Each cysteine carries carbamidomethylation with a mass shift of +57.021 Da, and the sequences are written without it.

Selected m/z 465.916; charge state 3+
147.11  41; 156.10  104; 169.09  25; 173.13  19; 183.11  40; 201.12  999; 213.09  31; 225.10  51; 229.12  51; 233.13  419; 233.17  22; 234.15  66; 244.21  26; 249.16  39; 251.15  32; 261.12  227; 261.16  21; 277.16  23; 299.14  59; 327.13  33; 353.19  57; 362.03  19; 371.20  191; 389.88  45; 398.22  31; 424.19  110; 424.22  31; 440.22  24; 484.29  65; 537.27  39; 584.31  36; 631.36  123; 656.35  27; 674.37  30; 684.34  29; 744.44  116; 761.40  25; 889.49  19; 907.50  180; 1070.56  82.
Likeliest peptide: DIPYYLFIHSK (very high, 99%)
Chemical formula: C69H98N14O17
Matched intensity: 90%
Bond coverage: 9 of 10
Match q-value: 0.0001
Source protein: Protein tyrosine kinase domain-containing protein (EHI_101280, C4M8B8)
Location: 275-285
Protein's organism: Entamoeba histolytica
Residues the ladder does not order: D1-I2
Fragment assignments: y1 at 147.11, a2 at 201.12, internal HS at 225.10, b2 at 229.12, internal PY-CO at 233.13, internal LF-CO at 233.17, y2 at 234.15, internal YL-CO at 249.16, internal IH at 251.15, internal PY at 261.12, internal LF at 261.16, internal YL at 277.16, internal YY-CO at 299.14, internal YY at 327.13, y3-H2O at 353.19, y3 at 371.20, y9^3 at 389.88, internal FIH at 398.22, internal PYY at 424.19, internal YLF at 424.22, internal YYL at 440.22, y4 at 484.29, internal IPYY at 537.27, y9^2 at 584.31, y5 at 631.36, internal PYYLF at 684.34, y6 at 744.44, y7-H2O at 889.49, y7 at 907.50, y8 at 1070.56

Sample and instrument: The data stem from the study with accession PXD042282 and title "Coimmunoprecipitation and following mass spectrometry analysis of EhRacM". Sample origin: Entamoeba histolytica HM-1:IMSS. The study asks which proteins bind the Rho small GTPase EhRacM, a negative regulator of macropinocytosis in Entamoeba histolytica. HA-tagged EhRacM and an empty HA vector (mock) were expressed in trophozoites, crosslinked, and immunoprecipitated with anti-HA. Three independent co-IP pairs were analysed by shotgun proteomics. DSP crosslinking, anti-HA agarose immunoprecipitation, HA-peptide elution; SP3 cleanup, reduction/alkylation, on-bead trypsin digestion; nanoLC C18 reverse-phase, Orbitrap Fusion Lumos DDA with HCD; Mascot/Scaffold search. For digestion, trypsin was used. Instrument used: Orbitrap Fusion Lumos.